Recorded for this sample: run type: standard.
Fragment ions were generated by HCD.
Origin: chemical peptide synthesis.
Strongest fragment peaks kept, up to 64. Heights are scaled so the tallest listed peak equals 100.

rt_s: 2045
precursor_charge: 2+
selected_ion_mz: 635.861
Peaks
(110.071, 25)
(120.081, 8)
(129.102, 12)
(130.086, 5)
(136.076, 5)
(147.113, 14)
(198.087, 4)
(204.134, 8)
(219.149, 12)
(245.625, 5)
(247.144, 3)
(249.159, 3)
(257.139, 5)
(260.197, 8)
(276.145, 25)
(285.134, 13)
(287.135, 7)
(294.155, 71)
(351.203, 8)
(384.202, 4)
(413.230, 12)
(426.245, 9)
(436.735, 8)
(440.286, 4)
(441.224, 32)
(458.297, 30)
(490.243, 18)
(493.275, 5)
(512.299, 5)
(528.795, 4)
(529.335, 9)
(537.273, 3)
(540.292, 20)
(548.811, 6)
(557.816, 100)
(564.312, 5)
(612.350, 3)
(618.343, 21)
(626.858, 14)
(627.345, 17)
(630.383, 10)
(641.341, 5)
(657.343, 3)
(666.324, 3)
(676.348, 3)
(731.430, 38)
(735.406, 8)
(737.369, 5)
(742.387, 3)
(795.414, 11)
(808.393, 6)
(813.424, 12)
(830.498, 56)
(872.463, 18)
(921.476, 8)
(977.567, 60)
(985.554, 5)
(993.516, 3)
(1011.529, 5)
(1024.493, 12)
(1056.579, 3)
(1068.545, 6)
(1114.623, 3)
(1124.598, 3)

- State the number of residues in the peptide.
  12 residues.

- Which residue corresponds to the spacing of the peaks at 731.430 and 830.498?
  A difference of 99.068 is observed; it matches valine (V), residue mass 99.068.

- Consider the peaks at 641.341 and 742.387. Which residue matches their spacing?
  gap=101.046; residue=threonine (T); residue mass=101.048

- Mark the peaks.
  147.113	y1 +K
260.197	y2 +L
458.297	y4 +PT
529.335	y5 +A
630.383	y6 +T
731.430	y7 +T
830.498	y8 +V
977.567	y9 +F
1114.623	y10 +H
557.816	y10++
294.155	b3 +GVH
441.224	b4 +F
540.292	b5 +V
641.341	b6 +T
742.387	b7 +T
813.424	b8 +A
1011.529	b10 +PT
130.086	y1-NH3
440.286	y4-H2O
548.811	y10-H2O++
276.145	b3-H2O
795.414	b8-H2O
993.516	b10-H2O
129.102	a2
413.230	a4
512.299	a5
626.858	parent-H2O++
627.345	parent-NH3++
219.149	internal FV-CO
247.144	internal FV
257.139	internal HF-CO
285.134	internal HF
384.202	internal VHF
110.071	imm(H)
120.081	imm(F)

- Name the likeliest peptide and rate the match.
  GVHFVTTAPTLK 0.99